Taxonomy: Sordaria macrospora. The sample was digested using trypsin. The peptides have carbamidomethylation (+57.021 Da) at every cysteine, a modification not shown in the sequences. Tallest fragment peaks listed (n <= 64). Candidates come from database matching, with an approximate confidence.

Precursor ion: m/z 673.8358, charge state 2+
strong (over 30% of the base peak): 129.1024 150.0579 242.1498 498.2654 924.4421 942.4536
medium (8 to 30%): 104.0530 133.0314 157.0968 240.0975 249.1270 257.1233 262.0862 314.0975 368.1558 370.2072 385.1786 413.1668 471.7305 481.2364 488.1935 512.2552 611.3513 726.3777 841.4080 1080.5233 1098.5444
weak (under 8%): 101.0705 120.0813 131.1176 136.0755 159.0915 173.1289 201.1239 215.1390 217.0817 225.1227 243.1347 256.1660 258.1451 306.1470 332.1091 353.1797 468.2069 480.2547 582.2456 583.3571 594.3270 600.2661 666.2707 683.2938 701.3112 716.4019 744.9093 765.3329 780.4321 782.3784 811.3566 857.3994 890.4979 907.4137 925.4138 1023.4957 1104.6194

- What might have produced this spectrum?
  LQQQIDDTVGVM [firm]

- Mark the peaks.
  150.0579 (y1+) | 924.4421 (b8-H2O+) | 129.1024 (int VG-CO) | 942.4536 (b8+) | 498.2654 (b4+) | 242.1498 (b2+) | 611.3513 (b5+) | 157.0968 (int VG) | 257.1233 (int QQ) | 370.2072 (b3+) | 249.1270 (y2+) | 1098.5444 (b10+) | 841.4080 (b7+) | 1080.5233 (b10-H2O+) | 104.0530 (imm. M) | 481.2364 (b4-NH3+) | 314.0975 (int DDT-H2O) | 726.3777 (b6+) | 353.1797 (b3-NH3+) | 101.0705 (imm. Q) | 480.2547 (b4-H2O+) | 225.1227 (b2-NH3+) | 306.1470 (y3+) | 258.1451 (int TVG) | 332.1091 (int DDT) | 256.1660 (int VGV) | 173.1289 (int TV-CO) | 594.3270 (b5-NH3+) | 925.4138 (b8-NH3+) | 201.1239 (int TV) | 583.3571 (a5+) | 217.0817 (int DT)

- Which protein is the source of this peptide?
  V-SNARE coiled-coil homology domain-containing protein (SMACR_01257, A0A8S9A053), residues 33 to 44.

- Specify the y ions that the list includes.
  y1, y2 and y3.

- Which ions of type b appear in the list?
  b2, b3, b4, b5, b6, b7, b8 and b10.